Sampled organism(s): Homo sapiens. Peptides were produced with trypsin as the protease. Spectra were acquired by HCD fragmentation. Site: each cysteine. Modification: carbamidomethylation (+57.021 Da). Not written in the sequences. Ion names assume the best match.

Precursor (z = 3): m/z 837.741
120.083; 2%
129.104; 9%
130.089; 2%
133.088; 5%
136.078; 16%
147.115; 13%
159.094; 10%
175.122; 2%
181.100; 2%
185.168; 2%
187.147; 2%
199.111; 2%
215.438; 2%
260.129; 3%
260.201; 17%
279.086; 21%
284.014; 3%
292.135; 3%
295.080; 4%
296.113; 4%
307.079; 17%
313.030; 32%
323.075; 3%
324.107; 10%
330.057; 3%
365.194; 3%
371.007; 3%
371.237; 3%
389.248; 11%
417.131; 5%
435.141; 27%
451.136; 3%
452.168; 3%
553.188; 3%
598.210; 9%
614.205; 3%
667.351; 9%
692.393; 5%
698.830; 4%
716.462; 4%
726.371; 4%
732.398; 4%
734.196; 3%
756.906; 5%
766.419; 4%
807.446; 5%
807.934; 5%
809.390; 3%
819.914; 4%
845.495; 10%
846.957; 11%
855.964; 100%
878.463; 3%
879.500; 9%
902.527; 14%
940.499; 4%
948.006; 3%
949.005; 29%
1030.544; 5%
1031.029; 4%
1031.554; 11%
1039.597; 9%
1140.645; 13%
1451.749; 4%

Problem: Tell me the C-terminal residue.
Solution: K, that is, lysine.

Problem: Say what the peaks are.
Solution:
129.10,y1-18
130.09,y1-17
136.08,Imm-Y
147.12,y1
159.09,Imm-W
181.10,int. PT-18
199.11,int. PT
260.20,y2
292.14,int. YQ
296.11,a2
324.11,b2
371.24,y3-18
389.25,y3
435.14,b3-17
452.17,b3
598.21,b4-17
692.39,y13^2
716.46,y6
756.91,y14^2
846.96,y16-18^2
855.96,y16^2
902.53,y8
940.50,y17-17^2
949.01,y17^2
1030.54,y18^2
1039.60,y9
1140.65,y10

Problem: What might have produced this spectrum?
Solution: CYQYWPTEGSVTHGEITIEIK (prob. 0.99)

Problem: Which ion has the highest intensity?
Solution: m/z 855.964: y16^2, the last 16 residues (PTEGSVTHGEITIEIK), charge 2+.

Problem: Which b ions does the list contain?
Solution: b2 and b3.

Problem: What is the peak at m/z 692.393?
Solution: Ion: y13^2. m/z: 692.393. Corresponds to the last 13 residues (GSVTHGEITIEIK), charge 2+.